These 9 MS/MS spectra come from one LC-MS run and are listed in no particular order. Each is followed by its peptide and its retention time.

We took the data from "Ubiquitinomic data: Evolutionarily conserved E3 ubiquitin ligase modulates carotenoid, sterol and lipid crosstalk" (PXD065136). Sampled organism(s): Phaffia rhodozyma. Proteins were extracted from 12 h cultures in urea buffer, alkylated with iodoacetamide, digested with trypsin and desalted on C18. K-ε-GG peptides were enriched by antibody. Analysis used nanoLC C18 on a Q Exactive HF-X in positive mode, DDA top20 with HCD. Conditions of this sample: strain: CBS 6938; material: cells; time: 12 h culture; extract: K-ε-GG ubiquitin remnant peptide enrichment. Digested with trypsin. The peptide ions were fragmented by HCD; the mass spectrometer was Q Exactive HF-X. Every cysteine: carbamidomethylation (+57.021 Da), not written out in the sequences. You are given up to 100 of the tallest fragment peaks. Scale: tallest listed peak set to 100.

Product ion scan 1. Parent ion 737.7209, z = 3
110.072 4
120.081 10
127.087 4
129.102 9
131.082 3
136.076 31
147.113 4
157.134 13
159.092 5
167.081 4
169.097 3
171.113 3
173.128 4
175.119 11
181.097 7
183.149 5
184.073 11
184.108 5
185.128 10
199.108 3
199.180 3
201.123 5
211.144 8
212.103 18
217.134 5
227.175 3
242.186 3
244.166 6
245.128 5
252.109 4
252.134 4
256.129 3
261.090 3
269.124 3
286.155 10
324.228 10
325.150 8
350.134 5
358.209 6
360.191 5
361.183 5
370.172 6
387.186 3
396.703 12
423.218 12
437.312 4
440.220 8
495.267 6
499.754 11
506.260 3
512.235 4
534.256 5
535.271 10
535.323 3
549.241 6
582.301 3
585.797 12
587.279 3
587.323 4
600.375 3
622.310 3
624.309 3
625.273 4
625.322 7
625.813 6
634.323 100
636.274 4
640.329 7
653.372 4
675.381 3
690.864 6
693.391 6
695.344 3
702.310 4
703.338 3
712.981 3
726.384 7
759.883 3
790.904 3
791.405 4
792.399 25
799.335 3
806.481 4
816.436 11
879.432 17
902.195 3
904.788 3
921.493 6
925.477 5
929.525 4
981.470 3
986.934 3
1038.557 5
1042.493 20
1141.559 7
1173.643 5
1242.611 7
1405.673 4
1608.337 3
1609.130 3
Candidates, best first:
1. TGPNPLILYTVYSPAEHNPK (0.99)
Explained peaks: 110.072 imm H, 129.102 y1-H2O, 131.082 a2, 136.076 imm Y, 147.113 y1, 244.166 y2, 256.129 b3, 269.124 internal GPN, 324.228 internal PLI, 358.209 y3, 370.172 b4, 396.703 y7++, 437.312 internal PLIL, 440.220 y8++, 495.267 y4, 535.323 internal PNPLI, 549.241 internal PAEHN, 600.375 internal PLILY, 624.309 y5, 675.381 b7-H2O, 693.391 b7, 695.344 y6, 703.338 y12++, 759.883 y13++, 792.399 y7, 806.481 b8, 879.432 y8, 921.493 y16++, 1042.493 y9, 1141.559 y10, 1242.611 y11, 1405.673 y12
RT (min): 84.6

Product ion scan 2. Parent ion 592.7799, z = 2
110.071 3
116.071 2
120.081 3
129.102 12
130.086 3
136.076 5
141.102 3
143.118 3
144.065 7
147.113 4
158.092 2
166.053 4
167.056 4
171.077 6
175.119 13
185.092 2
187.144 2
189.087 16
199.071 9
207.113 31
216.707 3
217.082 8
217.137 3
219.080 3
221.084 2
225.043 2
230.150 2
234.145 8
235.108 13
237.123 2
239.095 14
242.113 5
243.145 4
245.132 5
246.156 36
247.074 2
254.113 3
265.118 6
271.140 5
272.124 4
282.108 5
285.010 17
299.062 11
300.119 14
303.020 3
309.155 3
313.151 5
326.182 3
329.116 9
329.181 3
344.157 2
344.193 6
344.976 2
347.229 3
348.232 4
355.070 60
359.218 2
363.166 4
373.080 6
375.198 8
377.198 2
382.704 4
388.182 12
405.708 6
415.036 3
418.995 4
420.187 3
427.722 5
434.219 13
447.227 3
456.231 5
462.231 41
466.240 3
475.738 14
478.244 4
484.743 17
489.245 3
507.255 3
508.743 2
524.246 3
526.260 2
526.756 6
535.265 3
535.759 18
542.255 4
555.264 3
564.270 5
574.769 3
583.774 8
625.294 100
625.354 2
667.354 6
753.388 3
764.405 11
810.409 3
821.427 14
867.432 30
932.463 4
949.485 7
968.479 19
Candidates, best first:
1. DTTK[GG]YSEAR (0.99)
Explained peaks: 136.076 imm Y, 158.092 y1-NH3, 175.119 y1, 189.087 a2, 199.071 b2-H2O, 217.082 b2, 246.156 y2, 272.124 b4-NH3++, 300.119 b3-H2O, 313.151 y5++, 326.182 internal TK[GG]-H2O, 344.193 internal TK[GG], 375.198 y3, 434.219 y6++, 462.231 y4, 475.738 y7-H2O++, 484.743 y7++, 489.245 internal TK[GG]Y-H2O, 507.255 internal TK[GG]Y, 526.260 y8-H2O++, 526.756 y8-NH3++, 535.265 y8++, 542.255 b4-H2O, 583.774 prec-H2O++, 625.294 y5, 867.432 y6, 968.479 y7
RT (min): 20.3

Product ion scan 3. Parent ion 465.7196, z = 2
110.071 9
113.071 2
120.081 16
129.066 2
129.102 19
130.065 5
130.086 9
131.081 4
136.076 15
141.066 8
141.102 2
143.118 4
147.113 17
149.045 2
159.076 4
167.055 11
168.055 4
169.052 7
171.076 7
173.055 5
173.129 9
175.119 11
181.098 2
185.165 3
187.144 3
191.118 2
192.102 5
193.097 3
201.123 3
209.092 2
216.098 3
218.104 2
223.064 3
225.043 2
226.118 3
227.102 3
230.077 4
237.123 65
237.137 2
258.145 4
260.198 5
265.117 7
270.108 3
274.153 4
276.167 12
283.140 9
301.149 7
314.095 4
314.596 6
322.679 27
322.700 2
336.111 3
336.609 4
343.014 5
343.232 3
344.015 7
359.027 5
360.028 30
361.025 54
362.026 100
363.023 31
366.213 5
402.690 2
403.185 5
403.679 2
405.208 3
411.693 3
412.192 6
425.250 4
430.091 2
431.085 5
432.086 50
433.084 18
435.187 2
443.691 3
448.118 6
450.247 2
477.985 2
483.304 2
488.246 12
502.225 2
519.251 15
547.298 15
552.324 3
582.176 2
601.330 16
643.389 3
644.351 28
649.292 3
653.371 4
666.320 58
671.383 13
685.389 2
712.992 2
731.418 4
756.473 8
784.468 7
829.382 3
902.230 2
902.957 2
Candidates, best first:
1. TYFNETR (0.99)
Explained peaks: 120.081 imm F, 136.076 imm Y, 175.119 y1, 237.123 a2, 265.117 b2, 276.167 y2, 405.208 y3, 502.225 y4-NH3, 519.251 y4, 649.292 y5-NH3, 666.320 y5, 829.382 y6
RT (min): 29.1

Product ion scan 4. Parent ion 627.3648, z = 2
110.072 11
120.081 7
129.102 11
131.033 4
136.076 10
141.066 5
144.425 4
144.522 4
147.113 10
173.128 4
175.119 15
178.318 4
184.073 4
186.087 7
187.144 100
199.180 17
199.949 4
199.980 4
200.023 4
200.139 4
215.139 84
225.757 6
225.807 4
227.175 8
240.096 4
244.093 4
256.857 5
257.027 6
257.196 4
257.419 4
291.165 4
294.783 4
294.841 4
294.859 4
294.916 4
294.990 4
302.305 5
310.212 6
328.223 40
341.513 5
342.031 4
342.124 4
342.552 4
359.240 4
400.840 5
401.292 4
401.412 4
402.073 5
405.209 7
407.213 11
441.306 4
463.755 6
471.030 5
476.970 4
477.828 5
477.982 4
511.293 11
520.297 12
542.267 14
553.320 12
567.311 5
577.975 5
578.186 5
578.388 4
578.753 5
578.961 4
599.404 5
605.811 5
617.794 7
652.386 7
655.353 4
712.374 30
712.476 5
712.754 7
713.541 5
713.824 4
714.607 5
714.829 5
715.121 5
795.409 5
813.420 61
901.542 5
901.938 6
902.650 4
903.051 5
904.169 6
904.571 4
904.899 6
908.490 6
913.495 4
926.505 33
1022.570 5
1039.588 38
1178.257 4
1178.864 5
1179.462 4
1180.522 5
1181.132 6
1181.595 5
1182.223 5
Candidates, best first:
1. TILLTGLHNSGK (0.99)
Explained peaks: 110.072 imm H, 129.102 y1-H2O, 147.113 y1, 187.144 a2, 199.180 internal IL-CO, 215.139 b2, 227.175 internal IL, 291.165 y3, 310.212 b3-H2O, 328.223 b3, 405.209 y4, 407.213 y8++, 441.306 b4, 463.755 y9++, 511.293 y10-H2O++, 520.297 y10++, 542.267 y5, 655.353 y6, 712.374 y7, 795.409 y8-H2O, 813.420 y8, 908.490 y9-H2O, 926.505 y9, 1022.570 y10-NH3, 1039.588 y10
RT (min): 47.8

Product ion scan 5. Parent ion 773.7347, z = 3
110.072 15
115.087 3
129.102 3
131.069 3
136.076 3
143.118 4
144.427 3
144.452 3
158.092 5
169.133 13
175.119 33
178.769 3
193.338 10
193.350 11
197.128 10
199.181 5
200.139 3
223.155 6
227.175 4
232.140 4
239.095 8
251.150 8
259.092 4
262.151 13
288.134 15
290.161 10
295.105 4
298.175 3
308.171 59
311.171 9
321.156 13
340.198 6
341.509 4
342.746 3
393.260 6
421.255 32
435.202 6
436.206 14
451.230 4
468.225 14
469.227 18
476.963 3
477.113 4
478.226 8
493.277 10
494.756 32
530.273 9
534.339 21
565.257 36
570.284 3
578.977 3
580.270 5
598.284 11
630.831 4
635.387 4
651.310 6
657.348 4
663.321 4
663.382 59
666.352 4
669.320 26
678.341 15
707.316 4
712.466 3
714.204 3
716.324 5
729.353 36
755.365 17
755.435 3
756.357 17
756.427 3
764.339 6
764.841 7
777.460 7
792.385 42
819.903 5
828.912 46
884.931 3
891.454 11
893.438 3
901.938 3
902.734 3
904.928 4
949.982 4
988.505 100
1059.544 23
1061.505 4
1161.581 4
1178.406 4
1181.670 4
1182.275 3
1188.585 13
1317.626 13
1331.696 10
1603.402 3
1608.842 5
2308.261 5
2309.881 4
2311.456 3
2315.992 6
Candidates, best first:
1. AVHILEPK[GG]EEAPVNISSESR (0.99)
Explained peaks: 110.072 imm H, 143.118 a2, 158.092 y1-NH3, 169.133 internal PV-CO, 175.119 y1, 197.128 internal PV, 199.181 internal IL-CO, 223.155 internal HI-CO, 227.175 internal IL, 251.150 internal HI, 259.092 internal EE, 262.151 y2, 290.161 b3-H2O, 308.171 b3, 311.171 internal PVN, 340.198 internal PK[GG], 393.260 a4, 421.255 b4, 478.226 y4, 493.277 b8-NH3++, 494.756 y9++, 530.273 y10++, 534.339 b5, 565.257 y5, 598.284 internal EPK[GG]E, 630.831 b10++, 635.387 a6, 657.348 b11-H2O++, 663.382 b6, 666.352 b11++, 669.320 internal PK[GG]EEA, 678.341 y6, 792.385 y7, 819.903 y14-H2O++, 828.912 y14++, 891.454 y8, 893.438 y15++, 949.982 y16++, 988.505 y9, 1059.544 y10, 1188.585 y11, 1317.626 y12, 1331.696 b11
RT (min): 58.0

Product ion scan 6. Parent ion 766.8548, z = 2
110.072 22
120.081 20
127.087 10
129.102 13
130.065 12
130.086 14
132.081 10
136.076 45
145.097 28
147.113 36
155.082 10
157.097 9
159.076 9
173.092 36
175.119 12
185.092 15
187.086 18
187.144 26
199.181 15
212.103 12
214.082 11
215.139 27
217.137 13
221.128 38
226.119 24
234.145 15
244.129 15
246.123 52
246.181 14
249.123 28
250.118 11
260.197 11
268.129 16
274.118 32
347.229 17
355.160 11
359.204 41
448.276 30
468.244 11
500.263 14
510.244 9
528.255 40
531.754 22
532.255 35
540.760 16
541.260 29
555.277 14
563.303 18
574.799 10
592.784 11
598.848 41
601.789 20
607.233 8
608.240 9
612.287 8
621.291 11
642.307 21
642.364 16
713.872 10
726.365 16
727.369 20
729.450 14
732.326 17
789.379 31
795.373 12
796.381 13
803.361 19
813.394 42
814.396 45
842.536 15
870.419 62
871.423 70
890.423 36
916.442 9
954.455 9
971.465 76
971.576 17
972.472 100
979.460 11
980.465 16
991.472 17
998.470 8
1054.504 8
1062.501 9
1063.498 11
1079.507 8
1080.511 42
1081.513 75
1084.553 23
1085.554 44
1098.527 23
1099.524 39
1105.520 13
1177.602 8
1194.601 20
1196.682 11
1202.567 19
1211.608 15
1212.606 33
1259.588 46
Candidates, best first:
1. SWGPNTTFSSSFSK (0.99)
Explained peaks: 120.081 imm F, 129.102 y1-H2O, 130.086 y1-NH3, 147.113 y1, 234.145 y2, 246.123 a2, 274.118 b2, 468.244 y4, 555.277 y5, 592.784 y11-H2O++, 601.789 y11++, 621.291 y12-H2O++, 642.307 y6, 789.379 y7, 890.423 y8, 991.472 y9, 1105.520 y10, 1202.567 y11, 1259.588 y12
RT (min): 75.7

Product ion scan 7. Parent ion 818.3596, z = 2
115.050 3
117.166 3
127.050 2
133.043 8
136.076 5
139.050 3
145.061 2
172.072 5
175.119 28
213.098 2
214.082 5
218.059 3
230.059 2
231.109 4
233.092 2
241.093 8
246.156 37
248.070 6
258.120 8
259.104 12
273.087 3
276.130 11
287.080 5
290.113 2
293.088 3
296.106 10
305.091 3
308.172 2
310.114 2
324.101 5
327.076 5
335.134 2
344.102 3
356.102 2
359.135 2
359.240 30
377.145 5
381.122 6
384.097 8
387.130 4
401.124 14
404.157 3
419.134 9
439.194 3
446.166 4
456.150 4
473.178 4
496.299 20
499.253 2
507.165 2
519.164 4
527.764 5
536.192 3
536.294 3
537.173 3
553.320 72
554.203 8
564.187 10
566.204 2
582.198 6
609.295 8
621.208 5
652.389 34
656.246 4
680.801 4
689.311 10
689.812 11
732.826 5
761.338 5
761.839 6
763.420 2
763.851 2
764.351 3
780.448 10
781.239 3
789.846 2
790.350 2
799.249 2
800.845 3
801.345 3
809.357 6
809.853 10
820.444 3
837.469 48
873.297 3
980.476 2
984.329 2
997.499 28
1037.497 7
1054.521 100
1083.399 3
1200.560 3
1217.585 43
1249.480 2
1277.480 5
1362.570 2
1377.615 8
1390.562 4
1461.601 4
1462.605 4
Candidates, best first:
1. GGGSCYGCGQVGHLAR (0.99)
Explained peaks: 115.050 b2, 127.050 internal GS-H2O, 133.043 imm C(cam), 136.076 imm Y, 145.061 internal GS, 172.072 b3, 175.119 y1, 218.059 internal GC, 230.059 internal SC-H2O, 231.109 a4, 241.093 b4-H2O, 246.156 y2, 248.070 internal SC, 259.104 b4, 287.080 internal GSC-H2O, 296.106 internal CY-CO, 305.091 internal GSC, 308.172 internal GHL, 324.101 internal CY, 359.240 y3, 381.122 internal CYG, 401.124 b5-H2O, 419.134 b5, 496.299 y4, 499.253 y9++, 527.764 y10++, 536.294 y5-NH3, 553.320 y5, 554.203 a6, 564.187 b6-H2O, 582.198 b6, 609.295 y11++, 621.208 b7-H2O, 652.389 y6, 680.801 y12-NH3++, 689.311 y12++, 689.812 y12++ M+1, 732.826 y13++, 761.338 y14++, 761.839 y14++ M+1, 763.420 y7-NH3, 780.448 y7, 781.239 b8-H2O, 789.846 y15++, 790.350 y15++ M+1, 799.249 b8, 809.357 prec-H2O++, 809.853 prec-NH3++, 820.444 y8-NH3, 837.469 y8, 980.476 y9-NH3, 984.329 b10, 997.499 y9, 1037.497 y10-NH3, 1054.521 y10, 1083.399 b11, 1200.560 y11-NH3, 1217.585 y11, 1249.480 a13, 1277.480 b13, 1362.570 a14, 1377.615 y12, 1390.562 b14, 1461.601 b15, 1462.605 b15 M+1
RT (min): 34.8

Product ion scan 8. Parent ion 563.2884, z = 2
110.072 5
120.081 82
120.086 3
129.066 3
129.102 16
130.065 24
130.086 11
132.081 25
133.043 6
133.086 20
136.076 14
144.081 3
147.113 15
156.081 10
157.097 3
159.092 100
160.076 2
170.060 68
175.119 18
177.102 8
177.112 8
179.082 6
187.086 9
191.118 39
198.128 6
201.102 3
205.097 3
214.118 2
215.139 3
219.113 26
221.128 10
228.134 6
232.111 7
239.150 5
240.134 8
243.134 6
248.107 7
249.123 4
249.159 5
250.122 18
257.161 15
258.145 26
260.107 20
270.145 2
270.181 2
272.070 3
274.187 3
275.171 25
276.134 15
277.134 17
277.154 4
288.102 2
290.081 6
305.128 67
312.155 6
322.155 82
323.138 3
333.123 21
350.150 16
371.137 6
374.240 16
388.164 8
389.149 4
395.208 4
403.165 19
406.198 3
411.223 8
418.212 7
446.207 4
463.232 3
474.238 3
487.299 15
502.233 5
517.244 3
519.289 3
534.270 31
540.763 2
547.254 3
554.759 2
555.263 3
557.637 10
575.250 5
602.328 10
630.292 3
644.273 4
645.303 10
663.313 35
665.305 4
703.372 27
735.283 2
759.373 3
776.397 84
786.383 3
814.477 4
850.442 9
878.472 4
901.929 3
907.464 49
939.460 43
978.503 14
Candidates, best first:
1. FAGFTDNVVR (0.99)
Explained peaks: 120.081 imm F, 175.119 y1, 191.118 a2, 201.102 b2-H2O, 219.113 b2, 257.161 y2-NH3, 274.187 y2, 276.134 b3, 487.299 y4, 602.328 y5, 703.372 y6, 850.442 y7, 907.464 y8, 978.503 y9
RT (min): 64.8

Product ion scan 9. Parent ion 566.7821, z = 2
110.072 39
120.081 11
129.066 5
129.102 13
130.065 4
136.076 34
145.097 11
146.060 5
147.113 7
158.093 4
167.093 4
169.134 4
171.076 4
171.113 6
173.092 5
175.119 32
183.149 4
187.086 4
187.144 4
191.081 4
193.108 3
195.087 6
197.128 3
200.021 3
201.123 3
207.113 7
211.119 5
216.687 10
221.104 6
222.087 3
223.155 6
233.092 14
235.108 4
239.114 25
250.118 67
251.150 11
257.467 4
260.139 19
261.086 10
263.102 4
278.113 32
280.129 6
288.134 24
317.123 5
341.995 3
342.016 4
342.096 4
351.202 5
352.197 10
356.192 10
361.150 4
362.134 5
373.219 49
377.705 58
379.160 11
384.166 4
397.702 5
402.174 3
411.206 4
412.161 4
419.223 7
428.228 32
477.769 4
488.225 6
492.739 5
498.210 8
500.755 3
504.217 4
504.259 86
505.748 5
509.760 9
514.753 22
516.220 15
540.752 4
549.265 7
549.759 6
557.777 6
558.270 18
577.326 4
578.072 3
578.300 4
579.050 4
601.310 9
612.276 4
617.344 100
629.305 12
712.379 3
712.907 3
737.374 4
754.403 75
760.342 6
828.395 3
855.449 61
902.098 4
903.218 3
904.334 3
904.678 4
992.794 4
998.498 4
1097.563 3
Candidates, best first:
1. NYTHLMPTR (0.99)
Explained peaks: 110.072 imm H, 136.076 imm Y, 158.093 y1-NH3, 175.119 y1, 211.119 internal TH-CO, 221.104 internal TH-H2O, 223.155 internal HL-CO, 239.114 internal TH, 250.118 a2, 251.150 internal HL, 261.086 b2-NH3, 278.113 b2, 352.197 internal THL, 356.192 y3-NH3, 361.150 b3-H2O, 362.134 b3-NH3, 373.219 y3, 377.705 y6++, 379.160 b3, 384.166 internal YTH-H2O, 402.174 internal YTH, 419.223 y7-H2O++, 428.228 y7++, 488.225 a4, 498.210 b4-H2O, 500.755 y8-H2O++, 504.259 y4, 509.760 y8++, 516.220 b4, 557.777 prec-H2O++, 558.270 prec-NH3++, 601.310 a5, 612.276 b5-NH3, 617.344 y5, 629.305 b5, 737.374 y6-NH3, 754.403 y6, 760.342 b6, 855.449 y7
RT (min): 55.7